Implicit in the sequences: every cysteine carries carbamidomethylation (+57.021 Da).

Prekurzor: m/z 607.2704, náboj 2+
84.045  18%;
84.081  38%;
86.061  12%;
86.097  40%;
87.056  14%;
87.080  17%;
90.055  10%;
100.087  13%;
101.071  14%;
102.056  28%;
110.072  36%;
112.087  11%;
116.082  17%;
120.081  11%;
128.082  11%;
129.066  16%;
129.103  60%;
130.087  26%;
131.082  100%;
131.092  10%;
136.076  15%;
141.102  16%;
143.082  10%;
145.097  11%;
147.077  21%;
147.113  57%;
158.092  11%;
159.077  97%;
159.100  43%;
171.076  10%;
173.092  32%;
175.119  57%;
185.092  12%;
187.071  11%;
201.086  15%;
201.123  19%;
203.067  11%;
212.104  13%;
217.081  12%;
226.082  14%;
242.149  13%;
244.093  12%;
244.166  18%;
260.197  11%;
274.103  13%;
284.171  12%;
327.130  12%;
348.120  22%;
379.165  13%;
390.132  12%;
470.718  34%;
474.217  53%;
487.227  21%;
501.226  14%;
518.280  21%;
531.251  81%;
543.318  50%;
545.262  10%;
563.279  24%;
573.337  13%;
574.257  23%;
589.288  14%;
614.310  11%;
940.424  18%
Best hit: SADPNDIGCHK
Estimated confidence: very strong, 99%
Modifications: only the fixed ones
Elemental formula: C48H76N16O19S
Theoretical neutral mass: 1212.5193 Da
Backbone bonds with an ion: 6 of 10
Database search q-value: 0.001
Protein match: Serine/threonine-protein kinase spk-1 (spk-1, Q03563)
Protein positions: 475-485
Species: Caenorhabditis elegans
Order not shown by the fragments: S1-A2, P4-D6, G8-C9
Ion assignments:
84.045  18% <?>;
84.081  38% <imm K-NH3>;
86.061  12% <?>;
86.097  40% <imm L/I>;
87.056  14% <imm N>;
87.080  17% <?>;
90.055  10% <?>;
100.087  13% <?>;
101.071  14% <?>;
102.056  28% <?>;
110.072  36% <imm H>;
112.087  11% <?>;
116.082  17% <?>;
120.081  11% <?>;
128.082  11% <?>;
129.066  16% <?>;
129.103  60% <y1-H2O>;
130.087  26% <y1-NH3>;
131.082  100% <a2>;
131.092  10% <?>;
136.076  15% <?>;
141.102  16% <?>;
143.082  10% <?>;
145.097  11% <?>;
147.077  21% <?>;
147.113  57% <y1>;
158.092  11% <?>;
159.077  97% <b2>;
159.100  43% <?>;
171.076  10% <?>;
173.092  32% <?>;
175.119  57% <?>;
185.092  12% <?>;
187.071  11% <?>;
201.086  15% <?>;
201.123  19% <?>;
203.067  11% <?>;
212.104  13% <?>;
217.081  12% <?>;
226.082  14% <?>;
242.149  13% <?>;
244.093  12% <?>;
244.166  18% <?>;
260.197  11% <?>;
274.103  13% <b3>;
284.171  12% <y2>;
327.130  12% <internal DPN>;
348.120  22% <?>;
379.165  13% <?>;
390.132  12% <?>;
470.718  34% <y8(2+)>;
474.217  53% <?>;
487.227  21% <?>;
501.226  14% <y4>;
518.280  21% <?>;
531.251  81% <?>;
543.318  50% <?>;
545.262  10% <?>;
563.279  24% <?>;
573.337  13% <?>;
574.257  23% <?>;
589.288  14% <?>;
614.310  11% <y5>;
940.424  18% <y8>

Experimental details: The study covers Caenorhabditis elegans and Homo sapiens. Digest: trypsin. These are HCD spectra acquired on Q Exactive HF.